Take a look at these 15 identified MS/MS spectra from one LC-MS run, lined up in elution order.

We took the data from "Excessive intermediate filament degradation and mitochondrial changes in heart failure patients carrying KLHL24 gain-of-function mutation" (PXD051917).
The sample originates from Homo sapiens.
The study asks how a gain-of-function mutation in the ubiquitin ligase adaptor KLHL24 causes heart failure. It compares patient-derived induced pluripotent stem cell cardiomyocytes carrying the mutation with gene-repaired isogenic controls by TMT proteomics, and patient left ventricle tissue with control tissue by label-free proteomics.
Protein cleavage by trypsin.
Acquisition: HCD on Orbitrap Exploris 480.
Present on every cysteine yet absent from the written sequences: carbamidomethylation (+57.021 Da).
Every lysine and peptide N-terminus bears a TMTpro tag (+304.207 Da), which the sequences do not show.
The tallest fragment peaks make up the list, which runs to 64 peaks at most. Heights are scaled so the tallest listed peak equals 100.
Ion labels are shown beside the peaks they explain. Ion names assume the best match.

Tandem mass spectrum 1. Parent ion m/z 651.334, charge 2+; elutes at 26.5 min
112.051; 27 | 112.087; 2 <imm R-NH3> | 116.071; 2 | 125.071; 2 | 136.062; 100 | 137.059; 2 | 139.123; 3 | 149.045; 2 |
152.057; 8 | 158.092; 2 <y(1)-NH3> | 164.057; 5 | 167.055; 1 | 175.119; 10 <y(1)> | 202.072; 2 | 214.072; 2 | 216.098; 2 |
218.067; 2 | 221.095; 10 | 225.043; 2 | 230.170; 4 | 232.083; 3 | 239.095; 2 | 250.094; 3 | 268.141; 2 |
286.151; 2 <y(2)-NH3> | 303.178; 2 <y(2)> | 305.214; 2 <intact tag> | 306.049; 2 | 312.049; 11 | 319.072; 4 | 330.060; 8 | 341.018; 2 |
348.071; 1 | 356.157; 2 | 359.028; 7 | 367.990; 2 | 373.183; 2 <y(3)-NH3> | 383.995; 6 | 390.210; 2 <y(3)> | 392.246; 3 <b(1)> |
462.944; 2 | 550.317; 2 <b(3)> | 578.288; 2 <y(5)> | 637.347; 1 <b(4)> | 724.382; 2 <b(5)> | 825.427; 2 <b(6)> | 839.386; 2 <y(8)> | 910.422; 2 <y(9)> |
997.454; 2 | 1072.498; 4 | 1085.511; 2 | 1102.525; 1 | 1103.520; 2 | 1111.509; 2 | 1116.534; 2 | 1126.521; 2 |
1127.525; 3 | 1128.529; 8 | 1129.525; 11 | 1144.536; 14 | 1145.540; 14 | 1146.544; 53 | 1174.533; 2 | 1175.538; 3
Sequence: SASSSTSSQR [good, 90%]
Modifications: only the fixed ones | Monoisotopic mass: 1300.6544 Da

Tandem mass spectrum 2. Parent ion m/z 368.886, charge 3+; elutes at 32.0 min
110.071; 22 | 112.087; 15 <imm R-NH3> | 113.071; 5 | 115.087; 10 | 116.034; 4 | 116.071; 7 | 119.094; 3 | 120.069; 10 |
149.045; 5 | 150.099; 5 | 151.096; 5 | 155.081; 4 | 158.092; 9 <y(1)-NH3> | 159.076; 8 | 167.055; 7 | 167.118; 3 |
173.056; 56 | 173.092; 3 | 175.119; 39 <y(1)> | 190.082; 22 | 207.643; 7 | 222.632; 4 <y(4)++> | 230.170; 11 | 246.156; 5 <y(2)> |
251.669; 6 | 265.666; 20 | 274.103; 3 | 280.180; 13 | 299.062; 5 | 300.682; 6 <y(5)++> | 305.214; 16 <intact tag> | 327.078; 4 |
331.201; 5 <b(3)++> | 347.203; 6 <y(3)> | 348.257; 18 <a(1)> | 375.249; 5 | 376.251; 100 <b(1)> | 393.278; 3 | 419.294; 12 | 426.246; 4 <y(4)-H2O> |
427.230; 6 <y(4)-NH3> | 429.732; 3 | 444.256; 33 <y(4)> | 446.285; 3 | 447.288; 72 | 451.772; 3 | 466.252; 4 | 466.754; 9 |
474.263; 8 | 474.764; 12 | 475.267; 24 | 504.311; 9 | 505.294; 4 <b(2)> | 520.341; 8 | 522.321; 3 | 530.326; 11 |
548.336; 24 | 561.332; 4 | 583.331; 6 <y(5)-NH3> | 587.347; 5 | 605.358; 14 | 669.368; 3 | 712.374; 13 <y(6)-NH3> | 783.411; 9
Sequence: AERPTAR [firm, 99%]
Modifications: only the fixed ones | Monoisotopic mass: 1103.6372 Da

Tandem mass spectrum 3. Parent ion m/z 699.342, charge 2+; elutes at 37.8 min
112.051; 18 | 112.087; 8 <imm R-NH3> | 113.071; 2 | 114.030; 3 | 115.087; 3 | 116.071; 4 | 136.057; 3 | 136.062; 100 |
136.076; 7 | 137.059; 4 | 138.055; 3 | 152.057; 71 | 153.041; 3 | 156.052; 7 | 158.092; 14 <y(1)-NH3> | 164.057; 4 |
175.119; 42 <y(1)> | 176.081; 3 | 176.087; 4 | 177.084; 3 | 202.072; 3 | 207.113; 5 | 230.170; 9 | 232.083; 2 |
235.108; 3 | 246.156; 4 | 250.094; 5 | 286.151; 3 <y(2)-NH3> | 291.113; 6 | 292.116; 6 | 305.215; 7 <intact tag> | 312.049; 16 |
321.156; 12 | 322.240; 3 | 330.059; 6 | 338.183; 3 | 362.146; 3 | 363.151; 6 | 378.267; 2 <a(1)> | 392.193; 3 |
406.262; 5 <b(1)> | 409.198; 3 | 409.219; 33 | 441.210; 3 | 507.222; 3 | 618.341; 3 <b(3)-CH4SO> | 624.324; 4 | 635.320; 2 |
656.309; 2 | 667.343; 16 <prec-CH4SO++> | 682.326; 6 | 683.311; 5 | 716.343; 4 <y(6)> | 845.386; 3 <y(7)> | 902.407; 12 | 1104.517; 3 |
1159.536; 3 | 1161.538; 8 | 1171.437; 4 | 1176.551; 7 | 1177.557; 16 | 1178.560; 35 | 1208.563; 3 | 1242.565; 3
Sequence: TM(ox)ENQGNQR [good, 90%]
Modifications: oxidation on M2 | Monoisotopic mass: 1396.6690 Da

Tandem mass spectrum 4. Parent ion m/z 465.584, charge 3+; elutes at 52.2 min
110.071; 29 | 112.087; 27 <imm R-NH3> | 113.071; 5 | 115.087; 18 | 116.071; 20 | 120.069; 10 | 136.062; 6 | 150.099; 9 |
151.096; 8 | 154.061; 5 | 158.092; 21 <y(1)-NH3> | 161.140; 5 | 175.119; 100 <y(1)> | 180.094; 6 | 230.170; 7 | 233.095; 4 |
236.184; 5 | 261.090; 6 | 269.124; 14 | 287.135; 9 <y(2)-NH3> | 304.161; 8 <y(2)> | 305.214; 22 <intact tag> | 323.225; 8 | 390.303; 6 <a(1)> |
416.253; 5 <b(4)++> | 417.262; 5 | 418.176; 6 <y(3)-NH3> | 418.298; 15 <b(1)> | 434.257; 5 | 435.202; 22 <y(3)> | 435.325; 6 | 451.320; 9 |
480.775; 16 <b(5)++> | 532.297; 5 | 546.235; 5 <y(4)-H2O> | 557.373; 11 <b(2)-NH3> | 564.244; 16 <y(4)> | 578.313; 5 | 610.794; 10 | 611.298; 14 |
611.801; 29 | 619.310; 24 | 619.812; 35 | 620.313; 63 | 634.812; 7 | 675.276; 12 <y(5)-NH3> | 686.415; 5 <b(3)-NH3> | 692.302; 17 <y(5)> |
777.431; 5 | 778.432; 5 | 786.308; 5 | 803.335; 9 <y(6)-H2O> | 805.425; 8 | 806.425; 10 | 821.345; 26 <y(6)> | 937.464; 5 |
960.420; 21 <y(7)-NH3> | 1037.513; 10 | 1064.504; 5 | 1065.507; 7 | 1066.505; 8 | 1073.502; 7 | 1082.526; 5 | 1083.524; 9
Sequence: LREQEMER [firm, 99%]
Modifications: only the fixed ones | Monoisotopic mass: 1393.7308 Da

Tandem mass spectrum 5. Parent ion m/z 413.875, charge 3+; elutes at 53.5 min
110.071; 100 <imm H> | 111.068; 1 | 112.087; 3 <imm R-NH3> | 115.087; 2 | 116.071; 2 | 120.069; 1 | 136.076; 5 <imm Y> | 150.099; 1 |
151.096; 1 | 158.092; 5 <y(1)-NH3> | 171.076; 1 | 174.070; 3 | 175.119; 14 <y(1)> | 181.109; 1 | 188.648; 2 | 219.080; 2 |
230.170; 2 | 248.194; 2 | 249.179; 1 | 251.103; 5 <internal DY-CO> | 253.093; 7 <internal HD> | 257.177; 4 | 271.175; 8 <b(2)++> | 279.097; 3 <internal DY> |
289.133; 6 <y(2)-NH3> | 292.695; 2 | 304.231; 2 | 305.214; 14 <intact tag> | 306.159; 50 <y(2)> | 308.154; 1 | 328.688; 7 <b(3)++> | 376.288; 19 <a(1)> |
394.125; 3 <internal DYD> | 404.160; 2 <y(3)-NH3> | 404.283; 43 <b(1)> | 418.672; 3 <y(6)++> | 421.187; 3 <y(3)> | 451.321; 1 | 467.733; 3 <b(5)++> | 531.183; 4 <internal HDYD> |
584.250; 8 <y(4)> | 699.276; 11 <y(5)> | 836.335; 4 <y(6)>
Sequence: VHDYDMR [firm, 99%]
Modifications: only the fixed ones | Monoisotopic mass: 1238.6038 Da

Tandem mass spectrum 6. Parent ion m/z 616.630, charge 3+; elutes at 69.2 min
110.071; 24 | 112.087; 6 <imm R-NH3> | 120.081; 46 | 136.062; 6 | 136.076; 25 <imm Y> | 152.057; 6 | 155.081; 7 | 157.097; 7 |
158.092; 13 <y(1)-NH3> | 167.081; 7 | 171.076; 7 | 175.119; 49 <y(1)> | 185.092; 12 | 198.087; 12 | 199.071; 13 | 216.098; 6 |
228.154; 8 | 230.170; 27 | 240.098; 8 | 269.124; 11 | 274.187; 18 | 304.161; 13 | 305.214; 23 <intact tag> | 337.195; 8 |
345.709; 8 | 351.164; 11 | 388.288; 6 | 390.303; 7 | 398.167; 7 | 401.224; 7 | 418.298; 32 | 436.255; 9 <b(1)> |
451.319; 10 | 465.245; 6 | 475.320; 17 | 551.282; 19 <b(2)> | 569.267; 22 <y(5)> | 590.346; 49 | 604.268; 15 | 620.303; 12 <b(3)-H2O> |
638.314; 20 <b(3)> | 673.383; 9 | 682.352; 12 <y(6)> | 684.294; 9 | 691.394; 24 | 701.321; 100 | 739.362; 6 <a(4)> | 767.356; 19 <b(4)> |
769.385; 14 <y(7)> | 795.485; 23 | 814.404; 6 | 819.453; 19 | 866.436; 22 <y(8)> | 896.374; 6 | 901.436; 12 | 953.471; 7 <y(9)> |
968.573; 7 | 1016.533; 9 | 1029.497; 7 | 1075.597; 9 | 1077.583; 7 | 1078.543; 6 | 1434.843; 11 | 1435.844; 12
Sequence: MDSEQSPSIGYSSR [firm, 99%]
Modifications: only the fixed ones | Monoisotopic mass: 1846.8692 Da
Probable second peptide in the scan: LGDTQQSIPGNEER [z=3] - 304.161 (y(2)); 475.320 (b(2)); 590.346 (b(3)); 604.268 (y(5)); 691.394 (b(4)); 701.321 (y(6)); 814.404 (y(7)); 819.453 (b(5)); 901.436 (y(8)); 1029.497 (y(9))

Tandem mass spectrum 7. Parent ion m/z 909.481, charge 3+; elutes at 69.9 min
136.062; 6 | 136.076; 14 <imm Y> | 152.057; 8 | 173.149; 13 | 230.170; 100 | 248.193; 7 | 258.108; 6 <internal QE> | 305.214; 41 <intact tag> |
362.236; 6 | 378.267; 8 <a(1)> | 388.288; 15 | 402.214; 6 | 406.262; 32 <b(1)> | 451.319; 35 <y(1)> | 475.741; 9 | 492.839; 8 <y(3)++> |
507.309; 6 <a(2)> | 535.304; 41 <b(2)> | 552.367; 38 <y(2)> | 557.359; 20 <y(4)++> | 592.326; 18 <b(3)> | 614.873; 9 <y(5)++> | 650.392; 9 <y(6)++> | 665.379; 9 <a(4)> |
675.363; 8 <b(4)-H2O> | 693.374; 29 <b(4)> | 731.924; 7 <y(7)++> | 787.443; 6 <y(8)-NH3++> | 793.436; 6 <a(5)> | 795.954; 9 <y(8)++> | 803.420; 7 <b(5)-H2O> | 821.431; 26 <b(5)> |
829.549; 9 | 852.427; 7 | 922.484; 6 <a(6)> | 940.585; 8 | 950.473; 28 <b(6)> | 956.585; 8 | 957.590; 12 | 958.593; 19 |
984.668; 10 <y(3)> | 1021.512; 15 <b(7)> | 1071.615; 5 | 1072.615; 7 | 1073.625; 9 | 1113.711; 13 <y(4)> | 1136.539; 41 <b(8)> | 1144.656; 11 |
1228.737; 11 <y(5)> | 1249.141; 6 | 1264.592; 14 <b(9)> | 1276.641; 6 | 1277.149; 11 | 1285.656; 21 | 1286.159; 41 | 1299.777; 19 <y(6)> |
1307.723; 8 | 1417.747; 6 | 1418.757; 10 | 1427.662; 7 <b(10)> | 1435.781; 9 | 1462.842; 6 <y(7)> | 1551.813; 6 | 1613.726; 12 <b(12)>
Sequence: TEGTQEADQYADEKTK [firm, 99%]
Modifications: only the fixed ones | Monoisotopic mass: 2725.4228 Da

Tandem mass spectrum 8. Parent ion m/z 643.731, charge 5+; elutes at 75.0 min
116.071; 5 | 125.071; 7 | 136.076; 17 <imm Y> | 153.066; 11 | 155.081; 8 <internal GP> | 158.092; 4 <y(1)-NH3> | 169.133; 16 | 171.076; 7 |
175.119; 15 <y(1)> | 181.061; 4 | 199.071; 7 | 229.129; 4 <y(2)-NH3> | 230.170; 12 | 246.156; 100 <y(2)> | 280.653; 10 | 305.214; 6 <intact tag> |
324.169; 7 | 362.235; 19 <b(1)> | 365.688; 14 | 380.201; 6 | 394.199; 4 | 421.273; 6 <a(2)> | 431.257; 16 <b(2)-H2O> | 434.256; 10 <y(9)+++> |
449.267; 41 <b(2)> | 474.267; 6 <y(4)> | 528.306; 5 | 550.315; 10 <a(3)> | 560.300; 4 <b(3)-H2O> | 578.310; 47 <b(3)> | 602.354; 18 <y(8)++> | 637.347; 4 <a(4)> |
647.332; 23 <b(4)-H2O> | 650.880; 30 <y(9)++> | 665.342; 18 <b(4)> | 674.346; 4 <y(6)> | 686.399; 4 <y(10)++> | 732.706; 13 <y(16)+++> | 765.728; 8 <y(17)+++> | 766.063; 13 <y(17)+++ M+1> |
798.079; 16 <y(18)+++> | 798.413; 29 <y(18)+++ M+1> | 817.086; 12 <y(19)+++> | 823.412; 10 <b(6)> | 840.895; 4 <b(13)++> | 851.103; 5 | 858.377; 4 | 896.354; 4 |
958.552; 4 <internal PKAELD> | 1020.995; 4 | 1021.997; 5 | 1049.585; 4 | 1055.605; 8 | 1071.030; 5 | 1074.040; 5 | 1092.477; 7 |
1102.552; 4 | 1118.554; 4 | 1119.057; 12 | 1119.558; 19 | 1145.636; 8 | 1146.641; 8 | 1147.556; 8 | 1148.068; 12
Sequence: GSESTGPVTCRDEYAPPKAELDAR [firm, 99%]
Modifications: only the fixed ones | Monoisotopic mass: 3213.6221 Da

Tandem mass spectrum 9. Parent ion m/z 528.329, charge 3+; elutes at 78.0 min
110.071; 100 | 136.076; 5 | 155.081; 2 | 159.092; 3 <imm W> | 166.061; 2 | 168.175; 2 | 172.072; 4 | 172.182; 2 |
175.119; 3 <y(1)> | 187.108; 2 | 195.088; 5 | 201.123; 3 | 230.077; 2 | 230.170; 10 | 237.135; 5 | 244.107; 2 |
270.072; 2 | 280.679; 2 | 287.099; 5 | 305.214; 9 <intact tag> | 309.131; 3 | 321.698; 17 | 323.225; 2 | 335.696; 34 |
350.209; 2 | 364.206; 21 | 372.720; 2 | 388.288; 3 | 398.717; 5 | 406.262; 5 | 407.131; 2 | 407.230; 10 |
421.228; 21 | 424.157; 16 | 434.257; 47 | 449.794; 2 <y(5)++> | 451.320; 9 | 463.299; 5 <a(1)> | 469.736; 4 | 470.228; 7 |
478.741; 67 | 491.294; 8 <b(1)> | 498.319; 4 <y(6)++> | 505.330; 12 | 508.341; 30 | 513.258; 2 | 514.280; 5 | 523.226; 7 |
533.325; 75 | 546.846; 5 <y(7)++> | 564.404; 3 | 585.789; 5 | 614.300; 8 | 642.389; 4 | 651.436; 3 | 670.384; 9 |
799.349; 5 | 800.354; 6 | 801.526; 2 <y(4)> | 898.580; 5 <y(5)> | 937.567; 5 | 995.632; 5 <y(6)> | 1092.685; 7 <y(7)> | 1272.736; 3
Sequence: WPPPPKPR [good, 90%]
Modifications: only the fixed ones | Monoisotopic mass: 1581.9641 Da

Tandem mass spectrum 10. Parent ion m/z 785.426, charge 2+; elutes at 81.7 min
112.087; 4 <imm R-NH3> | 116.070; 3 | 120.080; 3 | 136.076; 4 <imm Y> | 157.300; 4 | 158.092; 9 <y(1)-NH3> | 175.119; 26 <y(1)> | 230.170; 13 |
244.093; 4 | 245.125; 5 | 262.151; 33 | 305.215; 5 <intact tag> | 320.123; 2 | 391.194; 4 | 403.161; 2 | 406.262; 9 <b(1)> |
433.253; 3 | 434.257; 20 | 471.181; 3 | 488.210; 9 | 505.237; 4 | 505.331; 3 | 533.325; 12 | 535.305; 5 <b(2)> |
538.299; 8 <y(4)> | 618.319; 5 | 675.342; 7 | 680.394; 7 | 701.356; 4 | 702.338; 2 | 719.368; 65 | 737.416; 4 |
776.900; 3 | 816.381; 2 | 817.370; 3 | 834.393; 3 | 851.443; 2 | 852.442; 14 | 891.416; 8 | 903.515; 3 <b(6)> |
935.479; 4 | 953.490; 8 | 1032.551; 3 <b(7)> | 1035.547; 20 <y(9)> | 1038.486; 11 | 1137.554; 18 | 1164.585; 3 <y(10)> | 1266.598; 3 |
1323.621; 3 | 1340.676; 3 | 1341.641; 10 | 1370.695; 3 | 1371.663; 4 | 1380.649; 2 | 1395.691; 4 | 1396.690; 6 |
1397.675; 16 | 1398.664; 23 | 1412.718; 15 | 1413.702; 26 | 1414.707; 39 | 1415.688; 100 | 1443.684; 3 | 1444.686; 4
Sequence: TEPSIAEYTVR [good, 90%]
Modifications: only the fixed ones | Monoisotopic mass: 1568.8371 Da
Probable second peptide in the scan: EVFGDTLNESR [z=2] - 262.151 (y(2)); 391.194 (y(3)); 505.237 (y(4)); 533.325 (b(2)); 618.319 (y(5)); 680.394 (b(3)); 719.368 (y(6)); 737.416 (b(4)); 834.393 (y(7)); 852.442 (b(5)); 891.416 (y(8)); 953.490 (b(6)); 1038.486 (y(9)); 1137.554 (y(10)); 1396.690 (b(10))

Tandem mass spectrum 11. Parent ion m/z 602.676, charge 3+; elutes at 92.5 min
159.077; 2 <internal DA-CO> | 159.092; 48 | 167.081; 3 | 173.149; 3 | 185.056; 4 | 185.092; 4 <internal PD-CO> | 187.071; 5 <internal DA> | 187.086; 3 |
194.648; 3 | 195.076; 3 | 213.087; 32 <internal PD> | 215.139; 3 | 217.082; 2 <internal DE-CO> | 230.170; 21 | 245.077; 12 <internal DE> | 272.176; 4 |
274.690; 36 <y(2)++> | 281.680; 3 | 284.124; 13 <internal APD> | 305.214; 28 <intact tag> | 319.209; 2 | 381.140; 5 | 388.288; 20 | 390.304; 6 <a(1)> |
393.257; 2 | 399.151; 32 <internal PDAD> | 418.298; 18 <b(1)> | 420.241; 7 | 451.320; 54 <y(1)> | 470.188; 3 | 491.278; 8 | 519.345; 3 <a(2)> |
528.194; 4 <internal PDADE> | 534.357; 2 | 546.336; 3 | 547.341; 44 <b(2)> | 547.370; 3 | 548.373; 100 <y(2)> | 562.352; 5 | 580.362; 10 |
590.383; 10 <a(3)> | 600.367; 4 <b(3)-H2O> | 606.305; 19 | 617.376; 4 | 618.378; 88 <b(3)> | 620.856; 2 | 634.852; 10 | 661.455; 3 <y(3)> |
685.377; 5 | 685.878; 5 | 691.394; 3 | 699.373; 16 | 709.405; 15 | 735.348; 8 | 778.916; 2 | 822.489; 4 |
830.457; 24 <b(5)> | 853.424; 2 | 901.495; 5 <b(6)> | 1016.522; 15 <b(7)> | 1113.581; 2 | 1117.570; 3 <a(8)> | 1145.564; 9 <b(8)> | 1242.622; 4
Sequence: LEAPDADELPK [firm, 99%]
Modifications: only the fixed ones | Monoisotopic mass: 1805.0068 Da

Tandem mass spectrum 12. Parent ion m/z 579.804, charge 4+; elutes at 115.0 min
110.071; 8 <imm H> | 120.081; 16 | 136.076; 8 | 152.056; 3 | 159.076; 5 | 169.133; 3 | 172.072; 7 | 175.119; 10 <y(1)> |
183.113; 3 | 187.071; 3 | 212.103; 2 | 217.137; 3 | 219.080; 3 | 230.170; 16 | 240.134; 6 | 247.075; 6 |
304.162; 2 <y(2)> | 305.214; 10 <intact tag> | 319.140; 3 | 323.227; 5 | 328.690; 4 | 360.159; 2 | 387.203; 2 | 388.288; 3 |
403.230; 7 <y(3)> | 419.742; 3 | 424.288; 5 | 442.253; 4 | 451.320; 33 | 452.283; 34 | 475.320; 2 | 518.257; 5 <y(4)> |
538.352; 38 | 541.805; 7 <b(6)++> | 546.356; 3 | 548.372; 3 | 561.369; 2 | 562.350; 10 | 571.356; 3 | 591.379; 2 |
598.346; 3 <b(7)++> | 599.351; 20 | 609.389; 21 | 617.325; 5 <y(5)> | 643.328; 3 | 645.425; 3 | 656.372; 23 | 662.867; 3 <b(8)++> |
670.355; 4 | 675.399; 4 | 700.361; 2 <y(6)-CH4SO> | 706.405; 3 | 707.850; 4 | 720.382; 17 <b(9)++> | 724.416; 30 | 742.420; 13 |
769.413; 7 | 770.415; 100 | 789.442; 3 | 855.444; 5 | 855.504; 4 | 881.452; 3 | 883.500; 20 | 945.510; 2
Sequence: HRLQNEIEDLM(ox)VDVER [good, 90%]
Modifications: oxidation on M11 | Monoisotopic mass: 2315.1864 Da
Probable second peptide in the scan: FFGNLMDASK [z=3] - 451.320 (y(1)); 538.352 (y(2)); 599.351 (b(2)); 609.389 (y(3)); 656.372 (b(3)); 724.416 (y(4)); 770.415 (b(4)); 883.500 (b(5))

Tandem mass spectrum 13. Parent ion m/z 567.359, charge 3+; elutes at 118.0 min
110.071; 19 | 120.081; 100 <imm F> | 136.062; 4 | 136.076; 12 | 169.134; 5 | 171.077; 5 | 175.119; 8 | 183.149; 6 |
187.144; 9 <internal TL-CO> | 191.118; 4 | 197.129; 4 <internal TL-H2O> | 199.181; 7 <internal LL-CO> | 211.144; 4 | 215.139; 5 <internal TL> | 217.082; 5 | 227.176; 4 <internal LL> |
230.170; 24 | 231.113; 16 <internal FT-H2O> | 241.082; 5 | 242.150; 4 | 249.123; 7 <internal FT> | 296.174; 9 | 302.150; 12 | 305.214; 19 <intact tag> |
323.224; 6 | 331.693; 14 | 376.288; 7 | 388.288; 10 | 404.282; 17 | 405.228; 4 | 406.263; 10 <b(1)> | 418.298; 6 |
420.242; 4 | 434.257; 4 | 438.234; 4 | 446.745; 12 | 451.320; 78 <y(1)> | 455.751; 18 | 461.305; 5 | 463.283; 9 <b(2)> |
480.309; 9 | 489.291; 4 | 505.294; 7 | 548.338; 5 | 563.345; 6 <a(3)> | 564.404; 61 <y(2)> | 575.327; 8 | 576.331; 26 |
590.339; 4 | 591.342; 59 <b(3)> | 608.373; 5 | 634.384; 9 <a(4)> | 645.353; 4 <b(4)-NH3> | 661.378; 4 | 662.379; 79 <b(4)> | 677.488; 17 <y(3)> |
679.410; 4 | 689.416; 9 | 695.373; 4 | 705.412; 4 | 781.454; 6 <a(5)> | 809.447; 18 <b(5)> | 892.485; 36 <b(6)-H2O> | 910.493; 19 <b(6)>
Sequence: TGQAFTLLLK [firm, 99%]
Modifications: only the fixed ones | Monoisotopic mass: 1699.0529 Da

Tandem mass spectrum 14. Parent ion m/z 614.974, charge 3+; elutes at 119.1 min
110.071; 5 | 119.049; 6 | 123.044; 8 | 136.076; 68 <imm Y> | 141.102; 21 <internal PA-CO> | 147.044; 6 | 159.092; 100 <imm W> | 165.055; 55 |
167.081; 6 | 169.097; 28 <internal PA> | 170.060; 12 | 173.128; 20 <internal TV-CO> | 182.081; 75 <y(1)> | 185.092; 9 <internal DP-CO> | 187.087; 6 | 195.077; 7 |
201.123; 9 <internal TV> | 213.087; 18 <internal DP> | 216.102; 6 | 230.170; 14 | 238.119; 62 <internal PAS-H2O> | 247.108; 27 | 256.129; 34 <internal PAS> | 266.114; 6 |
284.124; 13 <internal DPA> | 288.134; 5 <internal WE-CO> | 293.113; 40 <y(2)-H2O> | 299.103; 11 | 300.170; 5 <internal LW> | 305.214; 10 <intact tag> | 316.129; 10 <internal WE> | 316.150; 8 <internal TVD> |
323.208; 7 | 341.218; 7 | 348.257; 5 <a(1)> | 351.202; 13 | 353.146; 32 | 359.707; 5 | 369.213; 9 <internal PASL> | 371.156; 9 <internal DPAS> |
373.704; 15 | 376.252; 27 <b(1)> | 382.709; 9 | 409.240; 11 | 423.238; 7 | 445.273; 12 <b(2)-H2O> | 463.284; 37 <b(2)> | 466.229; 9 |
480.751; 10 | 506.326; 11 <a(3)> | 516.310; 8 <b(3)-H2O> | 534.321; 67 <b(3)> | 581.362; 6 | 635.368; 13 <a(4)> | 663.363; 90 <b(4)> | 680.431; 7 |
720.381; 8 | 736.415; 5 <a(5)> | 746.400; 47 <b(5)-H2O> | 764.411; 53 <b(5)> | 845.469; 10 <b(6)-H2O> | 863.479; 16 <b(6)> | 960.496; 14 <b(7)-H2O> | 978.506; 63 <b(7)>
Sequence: ASAETVDPASLWEY [firm, 99%]
Modifications: only the fixed ones | Monoisotopic mass: 1841.9008 Da

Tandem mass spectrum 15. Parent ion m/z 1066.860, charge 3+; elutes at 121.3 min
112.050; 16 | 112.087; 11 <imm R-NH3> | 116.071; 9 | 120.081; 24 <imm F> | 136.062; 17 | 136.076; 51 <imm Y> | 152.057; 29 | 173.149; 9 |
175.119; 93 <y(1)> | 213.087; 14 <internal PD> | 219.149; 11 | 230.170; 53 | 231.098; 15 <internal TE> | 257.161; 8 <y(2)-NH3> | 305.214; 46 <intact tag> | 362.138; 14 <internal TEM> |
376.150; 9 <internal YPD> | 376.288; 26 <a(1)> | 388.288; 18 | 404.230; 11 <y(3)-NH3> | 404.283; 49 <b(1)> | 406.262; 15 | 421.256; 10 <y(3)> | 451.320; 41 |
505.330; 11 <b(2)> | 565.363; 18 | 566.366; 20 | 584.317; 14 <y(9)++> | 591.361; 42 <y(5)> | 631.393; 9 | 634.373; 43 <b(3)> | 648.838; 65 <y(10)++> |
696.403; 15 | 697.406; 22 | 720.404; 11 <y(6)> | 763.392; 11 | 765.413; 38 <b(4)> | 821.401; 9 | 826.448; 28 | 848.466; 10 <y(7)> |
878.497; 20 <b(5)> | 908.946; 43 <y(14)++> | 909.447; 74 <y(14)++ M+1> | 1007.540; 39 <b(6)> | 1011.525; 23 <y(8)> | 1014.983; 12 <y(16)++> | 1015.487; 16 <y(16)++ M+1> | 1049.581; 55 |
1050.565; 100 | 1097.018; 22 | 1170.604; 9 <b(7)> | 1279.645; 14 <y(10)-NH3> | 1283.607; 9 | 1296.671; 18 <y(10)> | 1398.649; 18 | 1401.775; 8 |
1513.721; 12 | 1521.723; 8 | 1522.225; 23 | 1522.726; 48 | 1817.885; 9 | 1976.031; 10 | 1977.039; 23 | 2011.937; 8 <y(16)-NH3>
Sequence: VTEMLEYPDYELDERYQEGIFVR [firm, 99%]
Modifications: only the fixed ones | Monoisotopic mass: 3197.5552 Da